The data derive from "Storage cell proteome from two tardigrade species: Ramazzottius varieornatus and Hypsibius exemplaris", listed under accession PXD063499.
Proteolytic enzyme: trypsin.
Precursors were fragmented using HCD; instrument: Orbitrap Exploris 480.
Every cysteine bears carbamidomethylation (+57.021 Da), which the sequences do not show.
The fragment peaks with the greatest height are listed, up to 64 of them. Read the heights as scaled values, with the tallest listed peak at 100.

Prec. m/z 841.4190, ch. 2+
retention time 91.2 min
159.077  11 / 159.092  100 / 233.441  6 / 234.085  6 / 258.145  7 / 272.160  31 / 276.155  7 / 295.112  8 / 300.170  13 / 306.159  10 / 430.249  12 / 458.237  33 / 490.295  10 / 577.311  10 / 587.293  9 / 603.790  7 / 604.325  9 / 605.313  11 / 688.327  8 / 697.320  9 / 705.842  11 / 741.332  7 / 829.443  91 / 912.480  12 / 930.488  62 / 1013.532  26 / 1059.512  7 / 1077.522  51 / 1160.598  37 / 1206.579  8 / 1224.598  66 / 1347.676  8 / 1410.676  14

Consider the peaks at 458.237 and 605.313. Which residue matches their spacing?
The gap comes to 147.076. The residue that fits is phenylalanine (F), residue mass 147.068.

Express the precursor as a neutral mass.
1680.823 Da, obtained as 2 × (m/z − 1.00728).

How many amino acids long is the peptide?
It has 14 residues.

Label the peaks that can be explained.
159.092: Imm-W | 829.443: y7 | 1224.598: y10 | 930.488: y8 | 1077.522: y9 | 1160.598: y10-CH4SO | 458.237: b4 | 272.160: b3 | 1013.532: y9-CH4SO | 1410.676: y11 | 300.170: int LW | 430.249: a4 | 912.480: y8-H2O | 705.842: y11 2+ | 605.313: b5 | 159.077: b2 | 490.295: y4 | 577.311: a5 | 604.325: y5 | 697.320: y11-NH3 2+ | 587.293: b5-H2O | 295.112: int FM(ox) | 1206.579: y10-H2O | 603.790: y10-H2O 2+ | 1059.512: y9-H2O | 258.145: y2-H2O | 276.155: y2

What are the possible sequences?
* TGLWFM(ox)TPQNTLEK (very high)

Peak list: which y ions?
y2, y4, y5, y7, y8, y9, y10 and y11.

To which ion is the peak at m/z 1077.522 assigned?
m/z 1077.522 = y9; the last 9 residues (MTPQNTLEK), charge 1+.

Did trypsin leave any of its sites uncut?
Zero missed sites.

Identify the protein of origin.
Vitellogenin (RvY_01073-1, A0A1D1UL42, Ramazzottius varieornatus), residues 1349 to 1362.